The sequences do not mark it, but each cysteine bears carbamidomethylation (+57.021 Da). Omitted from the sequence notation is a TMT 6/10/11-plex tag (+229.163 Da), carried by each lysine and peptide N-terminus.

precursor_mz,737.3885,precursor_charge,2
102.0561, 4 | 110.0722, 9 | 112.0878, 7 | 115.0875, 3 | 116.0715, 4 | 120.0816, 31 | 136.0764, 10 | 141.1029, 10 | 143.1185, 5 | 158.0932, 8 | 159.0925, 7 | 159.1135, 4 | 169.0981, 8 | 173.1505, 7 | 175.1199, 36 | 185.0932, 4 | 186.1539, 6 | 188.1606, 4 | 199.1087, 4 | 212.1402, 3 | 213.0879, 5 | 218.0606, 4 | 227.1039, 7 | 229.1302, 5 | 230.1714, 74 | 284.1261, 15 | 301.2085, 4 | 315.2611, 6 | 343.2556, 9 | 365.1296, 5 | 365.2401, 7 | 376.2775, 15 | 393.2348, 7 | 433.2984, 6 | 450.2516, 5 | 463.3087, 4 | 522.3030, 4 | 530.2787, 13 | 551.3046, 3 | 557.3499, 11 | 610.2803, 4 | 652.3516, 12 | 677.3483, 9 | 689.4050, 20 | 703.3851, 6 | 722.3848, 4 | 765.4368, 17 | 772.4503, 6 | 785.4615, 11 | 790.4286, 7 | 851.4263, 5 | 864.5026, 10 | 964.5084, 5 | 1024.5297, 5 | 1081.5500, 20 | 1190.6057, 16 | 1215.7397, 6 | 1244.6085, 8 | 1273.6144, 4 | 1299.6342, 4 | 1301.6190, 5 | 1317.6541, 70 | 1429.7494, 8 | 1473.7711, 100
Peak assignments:
1473.7711 precursor
230.1714 tag ion
175.1199 y1
120.0816 imm F
1081.5500 b8
765.4368 b5
652.3516 b4
136.0764 imm Y
864.5026 b6
158.0932 y1-NH3
365.2401 a1
112.0878 imm R-NH3
393.2348 b1
229.1302 y2-NH3
1024.5297 b7
450.2516 b2
365.1296 int(CGF)
610.2803 y5
551.3046 b3
Proposed sequence: YGTTLVCGFAR, 0.99
Elemental formula: C63[13C]4H105N16[15N]O18S | Explained intensity: 49% | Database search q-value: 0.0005

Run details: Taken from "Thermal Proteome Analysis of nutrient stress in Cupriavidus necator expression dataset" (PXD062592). Sample from Cupriavidus necator H16. Sample details: strain: H16; material: cells. Protease for the digest: trypsin. The mass spectrometer used for acquisition was Q Exactive. Charge deconvolution was applied to those fragments whose charge was readable.